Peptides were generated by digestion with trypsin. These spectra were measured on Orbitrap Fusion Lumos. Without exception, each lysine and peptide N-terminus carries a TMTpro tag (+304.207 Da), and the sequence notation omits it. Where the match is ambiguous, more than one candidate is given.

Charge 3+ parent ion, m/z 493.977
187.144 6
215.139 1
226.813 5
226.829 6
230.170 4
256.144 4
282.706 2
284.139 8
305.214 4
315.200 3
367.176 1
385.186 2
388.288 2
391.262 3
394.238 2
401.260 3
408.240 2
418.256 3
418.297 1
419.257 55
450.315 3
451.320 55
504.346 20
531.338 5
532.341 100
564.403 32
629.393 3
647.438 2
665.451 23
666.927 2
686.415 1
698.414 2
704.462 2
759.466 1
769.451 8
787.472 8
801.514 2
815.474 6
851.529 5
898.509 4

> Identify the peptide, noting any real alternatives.
NLPWTLK (firm)

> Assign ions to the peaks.
internal TL-28 at 187.144; internal TL at 215.139; internal PW-28 at 256.144; y2^2+ at 282.706; internal PW at 284.139; intact tag at 305.214; internal PWT-18 at 367.176; internal PWT at 385.186; a1 at 391.262; b1 at 419.257; y1 at 451.320; a2 at 504.346; y6^2+ at 531.338; b2 at 532.341; y2 at 564.403; b3 at 629.393; y3-18 at 647.438; y3 at 665.451; b4 at 815.474; y4 at 851.529; b5-18 at 898.509

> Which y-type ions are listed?
y1, y2, y3, y4 and y6.